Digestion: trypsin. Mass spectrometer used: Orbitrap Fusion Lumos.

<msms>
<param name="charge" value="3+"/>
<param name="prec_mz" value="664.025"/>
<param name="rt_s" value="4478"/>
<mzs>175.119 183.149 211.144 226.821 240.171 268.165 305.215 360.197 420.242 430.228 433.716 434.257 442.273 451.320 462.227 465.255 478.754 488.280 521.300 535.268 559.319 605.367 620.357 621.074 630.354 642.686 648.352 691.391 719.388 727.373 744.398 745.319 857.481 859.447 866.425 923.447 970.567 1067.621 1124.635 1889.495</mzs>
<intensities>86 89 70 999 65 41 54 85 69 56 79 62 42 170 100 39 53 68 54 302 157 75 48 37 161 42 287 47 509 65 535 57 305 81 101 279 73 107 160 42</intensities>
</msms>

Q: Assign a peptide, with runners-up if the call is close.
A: [+304.2071]-DDIAM[+15.9949]GPLINAAALER [99%]

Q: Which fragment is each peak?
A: 175.119 is y1, 183.149 is PL-28 internal, 211.144 is PL internal, 268.165 is GPL internal, 305.215 is intact tag, 420.242 is b1, 488.280 is y4, 535.268 is b2, 559.319 is y5, 620.357 is a3, 630.354 is y6, 648.352 is b3, 691.391 is a4, 719.388 is b4, 727.373 is y7-17, 744.398 is y7, 857.481 is y8, 859.447 is b6-64, 866.425 is b5, 923.447 is b6, 970.567 is y9, 1067.621 is y10, 1124.635 is y11

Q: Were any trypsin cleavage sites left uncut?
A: Missed sites: 0.

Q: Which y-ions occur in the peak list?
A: y1, y4, y5, y6, y7, y8, y9, y10 and y11.

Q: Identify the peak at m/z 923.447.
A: The peak at m/z 923.447 is assigned to b6, which represents the first 6 residues (DDIAMG), charge 1+.

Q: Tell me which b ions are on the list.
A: b1, b2, b3, b4, b5 and b6.